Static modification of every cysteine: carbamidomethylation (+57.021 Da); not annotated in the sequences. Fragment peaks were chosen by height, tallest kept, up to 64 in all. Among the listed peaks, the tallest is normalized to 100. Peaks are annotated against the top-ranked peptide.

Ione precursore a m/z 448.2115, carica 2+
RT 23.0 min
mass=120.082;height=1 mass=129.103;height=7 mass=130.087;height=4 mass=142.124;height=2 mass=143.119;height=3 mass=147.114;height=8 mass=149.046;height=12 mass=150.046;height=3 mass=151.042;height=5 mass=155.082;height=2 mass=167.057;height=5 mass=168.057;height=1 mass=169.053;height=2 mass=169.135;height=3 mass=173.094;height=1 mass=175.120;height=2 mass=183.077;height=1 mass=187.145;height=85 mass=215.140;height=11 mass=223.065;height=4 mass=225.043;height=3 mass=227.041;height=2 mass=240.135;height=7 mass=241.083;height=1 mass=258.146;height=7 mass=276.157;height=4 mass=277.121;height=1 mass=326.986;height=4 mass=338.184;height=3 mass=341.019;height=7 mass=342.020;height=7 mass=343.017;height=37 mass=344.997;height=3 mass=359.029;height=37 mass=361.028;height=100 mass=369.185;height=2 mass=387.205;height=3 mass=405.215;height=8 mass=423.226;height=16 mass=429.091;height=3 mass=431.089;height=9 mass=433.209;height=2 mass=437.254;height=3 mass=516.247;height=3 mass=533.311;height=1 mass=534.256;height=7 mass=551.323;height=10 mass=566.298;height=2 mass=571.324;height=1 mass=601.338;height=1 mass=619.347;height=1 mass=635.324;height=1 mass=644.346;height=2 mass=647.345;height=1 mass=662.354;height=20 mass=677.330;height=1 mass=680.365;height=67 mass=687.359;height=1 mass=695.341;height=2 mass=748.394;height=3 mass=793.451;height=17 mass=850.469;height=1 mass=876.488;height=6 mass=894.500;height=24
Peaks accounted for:
| m/z | ion |
|---|---|
| 175.120 | y_1 |
| 338.184 | y_2 |
| 437.254 | y_3 |
| 566.298 | y_4 |
| 695.341 | y_5 |
| 677.330 | y_5-H2O |
| 183.077 | b_2-H2O |
| 173.094 | a_2 |
Ranked matches:
1) EAEEVYR: 90%
PTMs: none
Theoretical neutral mass: 894.4083 Da
Precursor mass error: +0.2 ppm
Backbone bonds with an ion: 5 of 6
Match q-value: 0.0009
From protein: Putative RNA-binding protein Luc7-like 2 (Luc7l2, Q7TNC4)
Residues the ladder does not order: E1-A2

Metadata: Taxon: Mus musculus. Sample conditions: material: hematopoietic stem cells. The protease here was trypsin. Mass spectrometer: Orbitrap Fusion Lumos.